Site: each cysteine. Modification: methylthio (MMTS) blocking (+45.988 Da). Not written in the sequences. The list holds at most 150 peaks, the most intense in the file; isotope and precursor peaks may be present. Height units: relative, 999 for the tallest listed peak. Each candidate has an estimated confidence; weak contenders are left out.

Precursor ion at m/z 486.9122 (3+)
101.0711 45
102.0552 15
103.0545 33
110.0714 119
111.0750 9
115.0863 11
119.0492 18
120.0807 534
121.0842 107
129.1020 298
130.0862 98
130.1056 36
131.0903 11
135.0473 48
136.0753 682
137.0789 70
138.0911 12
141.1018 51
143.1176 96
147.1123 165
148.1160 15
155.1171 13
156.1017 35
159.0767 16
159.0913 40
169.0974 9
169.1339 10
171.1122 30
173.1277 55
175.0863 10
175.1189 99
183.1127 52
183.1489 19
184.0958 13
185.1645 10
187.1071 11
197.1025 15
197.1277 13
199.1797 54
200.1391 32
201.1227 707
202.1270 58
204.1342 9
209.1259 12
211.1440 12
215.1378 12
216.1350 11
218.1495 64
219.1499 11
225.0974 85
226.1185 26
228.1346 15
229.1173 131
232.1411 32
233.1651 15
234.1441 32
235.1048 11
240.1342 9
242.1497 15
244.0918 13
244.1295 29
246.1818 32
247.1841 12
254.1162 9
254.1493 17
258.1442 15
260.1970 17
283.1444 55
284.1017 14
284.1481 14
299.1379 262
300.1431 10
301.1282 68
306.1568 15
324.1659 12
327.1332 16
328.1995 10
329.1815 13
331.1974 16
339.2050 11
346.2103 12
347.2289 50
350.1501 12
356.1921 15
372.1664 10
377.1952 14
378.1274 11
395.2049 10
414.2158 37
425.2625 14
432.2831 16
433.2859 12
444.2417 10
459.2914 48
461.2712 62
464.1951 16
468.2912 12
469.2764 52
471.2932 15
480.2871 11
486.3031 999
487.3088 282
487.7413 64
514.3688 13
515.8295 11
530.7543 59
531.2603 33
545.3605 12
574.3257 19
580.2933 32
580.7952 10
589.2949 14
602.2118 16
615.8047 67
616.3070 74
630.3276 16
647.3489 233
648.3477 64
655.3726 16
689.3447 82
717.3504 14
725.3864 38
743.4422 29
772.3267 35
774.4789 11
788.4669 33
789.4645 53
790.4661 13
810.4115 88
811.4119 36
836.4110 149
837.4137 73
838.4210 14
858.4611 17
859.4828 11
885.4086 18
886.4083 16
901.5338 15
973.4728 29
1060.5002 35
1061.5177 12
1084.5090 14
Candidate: DLAVSHFDDLQAK, 0.99
Molecular formula: C64H99N17O22; Monoisotopic mass: 1457.7151 Da; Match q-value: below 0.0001; Protein: tRNA (guanosine(18)-2'-O)-methyltransferase (TRM3, Q07527); Protein positions: 562-574; Precursor neutral mass: 1457.715 Da; Order taken from the database: D1-L2
Fragment matches: 201.1227 [a(2)], 120.0807 [imm F], 129.1020 [y(1)-H2O], 147.1123 [y(1)], 836.4110 [y(7)], 229.1173 [b(2)], 110.0714 [imm H], 121.0842 [imm F M+1], 130.0862 [y(1)-NH3], 689.3447 [y(6)], 616.3070 [y(11)^2 M+1], 837.4137 [y(7) M+1], 615.8047 [y(11)^2], 218.1495 [y(2)], 530.7543 [y(9)^2], 202.1270 [a(2) M+1], 459.2914 [y(4)], 101.0711 [imm Q], 130.1056 [y(1)-H2O M+1], 1060.5002 [y(9)], 531.2603 [y(9)^2 M+1], 200.1391 [y(2)-H2O], 580.2933 [y(10)^2], 973.4728 [y(8)], 885.4086 [b(8)], 886.4083 [b(8) M+1], 306.1568 [int. VSH-H2O], 148.1160 [y(1) M+1], 258.1442 [int. AVS], 838.4210 [y(7) M+2], 329.1815 [y(3)-NH3], 324.1659 [int. VSH], 346.2103 [y(3)], 131.0903 [y(1)-NH3 M+1], 378.1274 [int. FDD], 580.7952 [y(10)^2 M+1], 395.2049 [int. AVSH], 328.1995 [y(3)-H2O], 372.1664 [int. SHF], 111.0750 [imm H M+1], 240.1342 [int. AVS-H2O]

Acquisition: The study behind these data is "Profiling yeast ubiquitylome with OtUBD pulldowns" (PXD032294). The sample comes from Saccharomyces cerevisiae. Recorded for this sample: material: whole cell lysate, affinity pulldown eluate; medium: YPD; time: mid-exponential phase. Proteins were cut into peptides with trypsin. Note that the instrument was Q Exactive.